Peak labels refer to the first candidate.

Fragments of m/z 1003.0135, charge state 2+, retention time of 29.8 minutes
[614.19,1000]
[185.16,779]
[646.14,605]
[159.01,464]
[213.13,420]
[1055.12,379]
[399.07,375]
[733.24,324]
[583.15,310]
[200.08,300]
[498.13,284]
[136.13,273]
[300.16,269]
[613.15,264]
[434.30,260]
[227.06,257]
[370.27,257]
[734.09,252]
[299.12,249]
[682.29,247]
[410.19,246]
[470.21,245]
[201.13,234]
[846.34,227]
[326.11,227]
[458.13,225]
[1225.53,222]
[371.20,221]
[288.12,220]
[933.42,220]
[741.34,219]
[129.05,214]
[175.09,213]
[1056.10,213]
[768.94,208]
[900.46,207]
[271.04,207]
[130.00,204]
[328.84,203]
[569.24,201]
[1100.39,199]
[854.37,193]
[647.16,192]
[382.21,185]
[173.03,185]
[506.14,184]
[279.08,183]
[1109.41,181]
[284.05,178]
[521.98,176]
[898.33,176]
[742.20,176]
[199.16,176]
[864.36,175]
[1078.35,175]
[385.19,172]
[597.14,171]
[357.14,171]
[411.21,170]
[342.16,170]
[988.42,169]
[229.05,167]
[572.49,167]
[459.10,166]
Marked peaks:
y(1) +R: 175.09
y(4) +EFA: 521.98
y(9): 1109.41
b(2) +AG: 129.05
b(3) +A: 200.08
b(4) +A: 271.04
b(5) +Q: 399.07
b(6) +V: 498.13
b(8) +IA: 682.29
y(2)-NH3: 229.05
b(5)-NH3: 382.21
a(6): 470.21
Peptide call: AGAAQVIAVDC(+57.02)SNIIEFAR (prob. 0.90)
Modifications: carbamidomethylation on C11
Molecular formula: C86H141N25O28S
Calculated mass: 2004.0099 Da
Neutral mass: 2004.012 Da
Order not shown by the fragments: A1-G2, I7-A8, V9-D10, C11-I15, E16-A18

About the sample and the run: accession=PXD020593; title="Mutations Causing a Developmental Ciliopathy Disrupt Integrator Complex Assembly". Species listed for the study: Drosophila melanogaster and Homo sapiens. Recorded for this sample: strain: S2. Enzyme: trypsin. Run on Orbitrap Fusion. Fragment m/z values are accurate only to about 0.5.